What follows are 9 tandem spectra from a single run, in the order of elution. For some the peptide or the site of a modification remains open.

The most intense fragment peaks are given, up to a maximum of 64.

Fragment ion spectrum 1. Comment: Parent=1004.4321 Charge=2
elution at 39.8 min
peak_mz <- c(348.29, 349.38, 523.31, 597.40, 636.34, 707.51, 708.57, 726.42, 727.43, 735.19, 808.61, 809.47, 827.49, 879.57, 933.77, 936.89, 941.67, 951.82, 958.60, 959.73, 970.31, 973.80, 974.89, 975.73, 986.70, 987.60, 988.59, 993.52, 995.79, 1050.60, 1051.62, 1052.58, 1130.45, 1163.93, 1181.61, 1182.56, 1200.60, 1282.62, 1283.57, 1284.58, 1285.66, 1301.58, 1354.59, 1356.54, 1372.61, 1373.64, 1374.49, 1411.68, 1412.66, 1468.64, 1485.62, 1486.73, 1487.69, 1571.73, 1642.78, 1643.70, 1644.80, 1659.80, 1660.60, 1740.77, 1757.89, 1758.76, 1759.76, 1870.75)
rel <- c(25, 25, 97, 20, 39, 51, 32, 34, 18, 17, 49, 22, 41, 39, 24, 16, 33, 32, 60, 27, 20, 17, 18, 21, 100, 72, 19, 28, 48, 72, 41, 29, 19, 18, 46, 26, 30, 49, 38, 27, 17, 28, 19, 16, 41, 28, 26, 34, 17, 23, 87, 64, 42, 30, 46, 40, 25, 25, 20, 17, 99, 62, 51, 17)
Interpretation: HLDAC[Carbamidomethyl]ETMGNATAIC[Propionamide]SDK, probability 0.85
Share of listed intensity explained: 67%
Fragment ions: 349.38 -> y3, 523.31 -> y4, 636.34 -> y5, 707.51 -> y6, 808.61 -> y7, 879.57 -> y8, 993.52 -> y9, 1050.60 -> y10, 1181.61 -> y11, 1282.62 -> y12, 1411.68 -> y13, 1571.73 -> y14, 1642.78 -> y15, 1757.89 -> y16, 1870.75 -> y17, 597.40 -> b5, 726.42 -> b6, 827.49 -> b7, 958.60 -> b8, 1200.60 -> b11, 1301.58 -> b12, 1372.61 -> b13, 1485.62 -> b14, 1659.80 -> b15, 1740.77 -> y16-17, 348.29 -> b3-18, 1354.59 -> b13-18, 1468.64 -> b14-17, 995.79 -> p-18^2, 727.43 -> b6 isotope, 959.73 -> b8 isotope, 1051.62 -> y10 isotope, 1283.57 -> y12 isotope, 1373.64 -> b13 isotope, 1412.66 -> y13 isotope, 1486.73 -> b14 isotope, 1643.70 -> y15 isotope, 1758.76 -> y16 isotope

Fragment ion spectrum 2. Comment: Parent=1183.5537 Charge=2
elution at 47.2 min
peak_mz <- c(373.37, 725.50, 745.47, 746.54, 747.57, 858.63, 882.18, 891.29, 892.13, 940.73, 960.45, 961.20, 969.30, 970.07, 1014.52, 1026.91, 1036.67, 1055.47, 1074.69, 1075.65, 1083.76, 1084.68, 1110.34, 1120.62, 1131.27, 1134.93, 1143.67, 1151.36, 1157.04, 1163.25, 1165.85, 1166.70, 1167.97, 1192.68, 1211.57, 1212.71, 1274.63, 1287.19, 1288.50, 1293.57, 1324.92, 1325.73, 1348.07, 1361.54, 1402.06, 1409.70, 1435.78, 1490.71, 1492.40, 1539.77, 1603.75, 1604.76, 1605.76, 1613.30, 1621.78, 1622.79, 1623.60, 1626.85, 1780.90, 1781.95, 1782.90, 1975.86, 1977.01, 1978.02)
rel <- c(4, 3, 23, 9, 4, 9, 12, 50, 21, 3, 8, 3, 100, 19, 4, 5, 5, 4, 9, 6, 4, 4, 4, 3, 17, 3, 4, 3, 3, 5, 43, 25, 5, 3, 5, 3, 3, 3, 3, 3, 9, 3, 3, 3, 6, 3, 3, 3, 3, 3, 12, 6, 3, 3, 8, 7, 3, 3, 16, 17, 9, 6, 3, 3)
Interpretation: EAGGN[Deamidated]GVPGSSQLHSELPGSMPEK, probability 0.90
Share of listed intensity explained: 59%
Fragment ions: 373.37 -> y3, 745.47 -> y7, 858.63 -> y8, 1074.69 -> y10, 1211.57 -> y11, 1324.92 -> y12, 1539.77 -> y14, 1626.85 -> y15, 1780.90 -> y17, 891.29 -> y17^2, 940.73 -> y18^2, 969.30 -> y19^2, 1026.91 -> y20^2, 1083.76 -> y22^2, 1621.78 -> b17, 1435.78 -> y13-17, 882.18 -> y17-18^2, 1274.63 -> b14-18, 1490.71 -> b16-18, 1603.75 -> b17-18, 1975.86 -> b21-18, 1014.52 -> a12, 746.54 -> y7 isotope, 1075.65 -> y10 isotope, 1212.71 -> y11 isotope, 1325.73 -> y12 isotope, 1622.79 -> b17 isotope, 1781.95 -> y17 isotope

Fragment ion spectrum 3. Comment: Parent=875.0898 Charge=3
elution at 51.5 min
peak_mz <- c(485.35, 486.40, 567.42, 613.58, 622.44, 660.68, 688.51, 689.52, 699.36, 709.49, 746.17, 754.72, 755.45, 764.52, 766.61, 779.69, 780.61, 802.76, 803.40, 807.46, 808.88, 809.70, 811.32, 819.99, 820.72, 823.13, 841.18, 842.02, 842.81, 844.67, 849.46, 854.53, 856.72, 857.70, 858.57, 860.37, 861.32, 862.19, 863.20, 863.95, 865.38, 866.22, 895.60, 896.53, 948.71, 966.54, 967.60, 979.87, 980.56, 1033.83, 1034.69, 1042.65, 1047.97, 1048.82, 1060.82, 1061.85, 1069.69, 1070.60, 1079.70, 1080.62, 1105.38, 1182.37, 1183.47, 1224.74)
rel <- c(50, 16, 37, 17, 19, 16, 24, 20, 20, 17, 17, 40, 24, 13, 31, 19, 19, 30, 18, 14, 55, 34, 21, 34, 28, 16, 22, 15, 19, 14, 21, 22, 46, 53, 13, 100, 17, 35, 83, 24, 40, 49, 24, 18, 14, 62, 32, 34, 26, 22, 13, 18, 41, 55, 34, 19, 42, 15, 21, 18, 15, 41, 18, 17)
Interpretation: TPSELHNDNFSLSTIAEGSHPNVR as its M+1 isotope, probability 0.75; alternatively TPSELHNDN[Deamidated]FSLSTIAEGSHPNVR, probability 0.10
The extra dalton could be deamidation or an isotope peak.
Fragment ions for the first candidate: 485.35 -> y4, 622.44 -> y5, 709.49 -> y6, 766.61 -> y7, 895.60 -> y8, 966.54 -> y9, 1079.70 -> y10, 865.38 -> y16^2, 979.87 -> y18^2, 1047.97 -> y19^2, 699.36 -> y19^3, 808.88 -> y22^3, 1069.69 -> b20^2, 1224.74 -> b23^2, 486.40 -> y4 isotope, 967.60 -> y9 isotope, 1080.62 -> y10 isotope

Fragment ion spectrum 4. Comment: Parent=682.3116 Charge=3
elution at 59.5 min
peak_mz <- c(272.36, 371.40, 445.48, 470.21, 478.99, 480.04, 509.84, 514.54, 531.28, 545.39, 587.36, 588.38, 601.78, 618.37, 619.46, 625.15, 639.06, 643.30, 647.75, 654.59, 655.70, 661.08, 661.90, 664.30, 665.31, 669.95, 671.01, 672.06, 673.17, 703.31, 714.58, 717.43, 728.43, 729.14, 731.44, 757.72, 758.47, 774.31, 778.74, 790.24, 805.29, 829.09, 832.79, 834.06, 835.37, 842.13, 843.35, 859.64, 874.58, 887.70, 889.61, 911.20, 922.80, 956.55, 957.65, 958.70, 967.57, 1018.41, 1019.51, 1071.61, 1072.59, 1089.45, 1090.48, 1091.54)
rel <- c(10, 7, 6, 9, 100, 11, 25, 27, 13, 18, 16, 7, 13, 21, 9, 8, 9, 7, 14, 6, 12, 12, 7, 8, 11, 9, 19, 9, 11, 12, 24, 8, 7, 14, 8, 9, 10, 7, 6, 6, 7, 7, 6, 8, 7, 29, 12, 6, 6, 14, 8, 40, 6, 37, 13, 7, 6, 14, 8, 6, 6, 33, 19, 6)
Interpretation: C[Carbamidomethyl]QEN[Deamidated]GLWEAPQISC[Carbamidomethyl]VPR, probability 0.90; alternatively C[Carbamidomethyl]Q[Deamidated]ENGLWEAPQISC[Carbamidomethyl]VPR, probability 0.10
The fragments leave the site open.
Share of listed intensity explained: 49%
Fragment ions for the first candidate: 371.40 -> y3, 531.28 -> y4, 618.37 -> y5, 731.44 -> y6, 956.55 -> y8, 478.99 -> y8^2, 514.54 -> y9^2, 728.43 -> y12^2, 703.31 -> b6, 1018.41 -> b8, 509.84 -> b8^2, 1089.45 -> b9, 545.39 -> b9^2, 714.58 -> b12^2, 757.72 -> b13^2, 887.70 -> b15^2, 619.46 -> y5 isotope, 957.65 -> y8 isotope, 1019.51 -> b8 isotope, 1090.48 -> b9 isotope

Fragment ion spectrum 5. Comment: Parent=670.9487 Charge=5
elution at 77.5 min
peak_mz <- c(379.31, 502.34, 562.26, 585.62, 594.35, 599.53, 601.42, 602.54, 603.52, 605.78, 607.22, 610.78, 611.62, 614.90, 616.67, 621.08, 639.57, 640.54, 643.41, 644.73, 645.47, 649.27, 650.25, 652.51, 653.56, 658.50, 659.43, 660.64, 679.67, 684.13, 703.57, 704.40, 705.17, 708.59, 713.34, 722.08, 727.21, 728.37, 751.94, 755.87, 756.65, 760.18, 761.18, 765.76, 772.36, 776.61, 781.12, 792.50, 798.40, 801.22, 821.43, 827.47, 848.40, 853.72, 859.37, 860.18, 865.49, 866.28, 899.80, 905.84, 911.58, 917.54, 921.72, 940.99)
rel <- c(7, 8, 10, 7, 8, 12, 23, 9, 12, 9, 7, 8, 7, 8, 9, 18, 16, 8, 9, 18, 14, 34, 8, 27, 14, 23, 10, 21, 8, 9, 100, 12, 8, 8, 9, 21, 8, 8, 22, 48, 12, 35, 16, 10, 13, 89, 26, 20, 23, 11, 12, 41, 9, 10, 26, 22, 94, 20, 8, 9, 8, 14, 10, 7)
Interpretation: MVVTAVGVNSQTGIIFTLLGAGGEEEEKKDEK as its M+1 isotope, probability 0.65; alternatively MVVTAVGVN[Deamidated]SQTGIIFTLLGAGGEEEEKKDEK, probability 0.15; alternatively MVVTAVGVNSQ[Deamidated]TGIIFTLLGAGGEEEEKKDEK, probability 0.05
The extra dalton could be deamidation or an isotope peak.
Fragment ions for the first candidate: 776.61 -> y6, 703.57 -> y13^2, 760.18 -> y14^2, 755.87 -> y21^3, 827.47 -> y23^3, 865.49 -> y24^3, 502.34 -> b5, 601.42 -> b6, 658.50 -> b7, 602.54 -> b6 isotope, 659.43 -> b7 isotope

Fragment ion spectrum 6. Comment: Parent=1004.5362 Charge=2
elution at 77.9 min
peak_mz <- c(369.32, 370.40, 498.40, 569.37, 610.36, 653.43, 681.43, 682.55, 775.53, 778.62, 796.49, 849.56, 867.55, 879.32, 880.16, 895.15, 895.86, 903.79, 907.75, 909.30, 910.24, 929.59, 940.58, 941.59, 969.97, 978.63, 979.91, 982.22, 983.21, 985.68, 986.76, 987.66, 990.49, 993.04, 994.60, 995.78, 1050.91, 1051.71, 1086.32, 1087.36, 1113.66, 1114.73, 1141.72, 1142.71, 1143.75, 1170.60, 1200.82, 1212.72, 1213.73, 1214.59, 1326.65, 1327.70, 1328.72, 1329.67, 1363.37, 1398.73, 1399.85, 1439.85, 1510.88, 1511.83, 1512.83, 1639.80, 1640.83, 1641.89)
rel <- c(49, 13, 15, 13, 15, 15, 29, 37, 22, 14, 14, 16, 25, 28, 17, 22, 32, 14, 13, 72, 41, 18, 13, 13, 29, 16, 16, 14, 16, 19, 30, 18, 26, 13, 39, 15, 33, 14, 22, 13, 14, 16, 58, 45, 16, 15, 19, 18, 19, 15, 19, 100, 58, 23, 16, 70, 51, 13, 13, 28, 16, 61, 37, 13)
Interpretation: YGYLLAN[Deamidated]AFVNVLAEPPR, probability 0.98
Share of listed intensity explained: 53%
Fragment ions: 369.32 -> y3, 498.40 -> y4, 569.37 -> y5, 682.55 -> y6, 994.60 -> y9, 1141.72 -> y10, 1212.72 -> y11, 1327.70 -> y12, 1398.73 -> y13, 1511.83 -> y14, 610.36 -> b5, 681.43 -> b6, 796.49 -> b7, 867.55 -> b8, 1113.66 -> b10, 1326.65 -> b12, 1439.85 -> b13, 1510.88 -> b14, 1639.80 -> b15, 849.56 -> b8-18, 653.43 -> a6, 370.40 -> y3 isotope, 1142.71 -> y10 isotope, 1328.72 -> y12 isotope, 1399.85 -> y13 isotope, 1512.83 -> y14 isotope, 1640.83 -> b15 isotope

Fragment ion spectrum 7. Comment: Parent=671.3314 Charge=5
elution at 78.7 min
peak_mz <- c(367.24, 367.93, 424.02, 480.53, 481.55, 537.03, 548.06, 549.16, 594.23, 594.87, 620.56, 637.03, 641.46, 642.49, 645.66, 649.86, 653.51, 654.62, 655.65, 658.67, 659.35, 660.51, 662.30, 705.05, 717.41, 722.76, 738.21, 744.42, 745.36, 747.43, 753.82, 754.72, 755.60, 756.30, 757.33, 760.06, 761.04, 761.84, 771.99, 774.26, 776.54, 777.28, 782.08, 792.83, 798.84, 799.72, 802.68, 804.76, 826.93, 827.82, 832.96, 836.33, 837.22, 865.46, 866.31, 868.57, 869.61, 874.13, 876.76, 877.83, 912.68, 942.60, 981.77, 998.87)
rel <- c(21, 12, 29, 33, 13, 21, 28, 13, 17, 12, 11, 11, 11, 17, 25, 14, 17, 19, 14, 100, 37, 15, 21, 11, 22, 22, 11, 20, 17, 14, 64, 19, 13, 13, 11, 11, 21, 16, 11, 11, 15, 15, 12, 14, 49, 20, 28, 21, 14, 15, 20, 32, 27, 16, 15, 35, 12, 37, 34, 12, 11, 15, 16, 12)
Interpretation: HLESHELLLDC[Carbamidomethyl]YDKEIM[Oxidation]DILNEHLLDK as its M+1 isotope, probability 0.70
Fragment ions: 868.57 -> y7, 798.84 -> y19^3, 836.33 -> y20^3, 874.13 -> y21^3, 367.24 -> b6^2, 480.53 -> b8^2, 869.61 -> y7 isotope

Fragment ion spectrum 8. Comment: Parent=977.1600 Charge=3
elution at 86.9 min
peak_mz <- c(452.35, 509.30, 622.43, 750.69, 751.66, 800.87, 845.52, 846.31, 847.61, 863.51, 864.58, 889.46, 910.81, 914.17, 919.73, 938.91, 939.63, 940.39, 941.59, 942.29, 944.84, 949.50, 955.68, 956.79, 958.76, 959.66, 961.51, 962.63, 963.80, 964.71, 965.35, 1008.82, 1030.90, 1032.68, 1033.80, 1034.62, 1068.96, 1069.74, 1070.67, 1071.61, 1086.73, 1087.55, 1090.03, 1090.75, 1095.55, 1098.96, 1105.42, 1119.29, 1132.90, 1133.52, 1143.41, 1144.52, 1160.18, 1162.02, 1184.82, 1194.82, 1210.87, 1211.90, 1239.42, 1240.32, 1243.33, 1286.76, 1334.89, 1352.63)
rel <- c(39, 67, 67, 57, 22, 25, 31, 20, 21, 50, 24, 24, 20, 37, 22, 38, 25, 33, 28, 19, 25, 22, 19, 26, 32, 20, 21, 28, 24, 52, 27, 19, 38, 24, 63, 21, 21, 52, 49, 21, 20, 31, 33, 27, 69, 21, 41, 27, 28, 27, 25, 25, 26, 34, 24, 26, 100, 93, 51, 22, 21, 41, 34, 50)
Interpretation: NEISYIEDGAFLGQTSLQVLQLGYNR as its M+1 isotope, probability 0.75; alternatively NEISYIEDGAFLGQ[Deamidated]TSLQVLQLGYNR, probability 0.05
Fragment ions for the first candidate: 452.35 -> y3, 509.30 -> y4, 622.43 -> y5, 750.69 -> y6, 863.51 -> y7, 962.63 -> y8, 1090.75 -> y9, 1105.42 -> y20^2, 1162.02 -> y21^2, 1243.33 -> y22^2, 1286.76 -> y23^2, 1352.63 -> b12, 1033.80 -> b19^2, 1090.03 -> b20^2, 1210.87 -> b22^2, 845.52 -> y15^2 or y7-18, 1239.42 -> b23^2 or b11, 751.66 -> y6 isotope, 864.58 -> y7 isotope

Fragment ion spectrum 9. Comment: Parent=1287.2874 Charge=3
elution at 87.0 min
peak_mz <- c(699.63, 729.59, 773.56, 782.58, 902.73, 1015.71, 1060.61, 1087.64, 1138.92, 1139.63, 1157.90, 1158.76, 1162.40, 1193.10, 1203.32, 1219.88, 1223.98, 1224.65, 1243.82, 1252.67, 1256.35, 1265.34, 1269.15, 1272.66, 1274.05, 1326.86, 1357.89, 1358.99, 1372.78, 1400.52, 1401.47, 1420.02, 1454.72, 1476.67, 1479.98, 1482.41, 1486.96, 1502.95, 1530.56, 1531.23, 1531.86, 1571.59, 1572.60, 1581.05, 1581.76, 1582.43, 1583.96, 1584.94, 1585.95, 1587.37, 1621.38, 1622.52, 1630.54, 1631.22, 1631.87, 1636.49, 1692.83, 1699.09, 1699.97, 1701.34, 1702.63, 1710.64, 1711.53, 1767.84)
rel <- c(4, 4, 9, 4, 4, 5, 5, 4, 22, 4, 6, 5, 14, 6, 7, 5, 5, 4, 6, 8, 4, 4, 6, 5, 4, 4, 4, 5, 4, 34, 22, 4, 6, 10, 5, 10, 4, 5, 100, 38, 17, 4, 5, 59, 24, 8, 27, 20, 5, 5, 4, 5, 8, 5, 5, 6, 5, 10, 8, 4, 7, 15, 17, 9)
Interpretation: no reliable match

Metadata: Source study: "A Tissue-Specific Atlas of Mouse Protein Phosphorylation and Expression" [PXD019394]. The analysed material came from Mus musculus. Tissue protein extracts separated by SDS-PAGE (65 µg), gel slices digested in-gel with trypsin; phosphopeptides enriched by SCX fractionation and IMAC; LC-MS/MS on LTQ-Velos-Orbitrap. Recorded for this sample: run type: fraction series; material: brain; extract: whole proteome, in-gel tryptic digest; fraction: 4. The protein sample was treated with trypsin for digestion. How were the ions fragmented? By CID. The fragment scans are low resolution (about ±0.5 m/z).